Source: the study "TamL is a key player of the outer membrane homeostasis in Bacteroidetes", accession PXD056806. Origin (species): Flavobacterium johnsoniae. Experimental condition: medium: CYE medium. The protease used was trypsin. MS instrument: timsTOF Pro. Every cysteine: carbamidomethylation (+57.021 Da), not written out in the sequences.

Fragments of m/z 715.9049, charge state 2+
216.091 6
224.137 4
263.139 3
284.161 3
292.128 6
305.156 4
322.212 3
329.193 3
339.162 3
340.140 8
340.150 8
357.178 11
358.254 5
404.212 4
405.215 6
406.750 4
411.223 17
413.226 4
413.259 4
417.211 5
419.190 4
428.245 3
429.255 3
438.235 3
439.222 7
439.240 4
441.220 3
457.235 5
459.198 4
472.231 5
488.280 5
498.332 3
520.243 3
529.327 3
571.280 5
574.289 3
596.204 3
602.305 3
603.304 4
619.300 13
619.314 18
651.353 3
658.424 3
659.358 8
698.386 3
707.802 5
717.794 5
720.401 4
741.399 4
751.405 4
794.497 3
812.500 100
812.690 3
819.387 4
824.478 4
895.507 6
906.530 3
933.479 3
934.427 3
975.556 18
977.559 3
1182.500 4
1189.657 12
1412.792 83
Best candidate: QLDVYPGLSLGLR
Estimated confidence: 90%
Modified residues: none | Formula: C65H107N17O19 | Share of listed intensity explained: 41% | Source protein: Outer membrane protein beta-barrel domain-containing protein (SAMN05444388_10882, A0A1M5RBA5) | Residues: 111-123 | Precursor neutral mass: 1429.795 Da
Fragment annotation:
* 224.137 = b2-18
* 339.162 = b3-18
* 340.150 = b3-17
* 357.178 = b3
* 406.750 = y8(2+)
* 417.211 = int VYPG
* 438.235 = b4-18
* 439.222 = b4-17
* 488.280 = y9(2+)
* 619.314 = b5
* 658.424 = y6
* 794.497 = y8-18
* 812.500 = y8
* 975.556 = y9
* 1189.657 = y11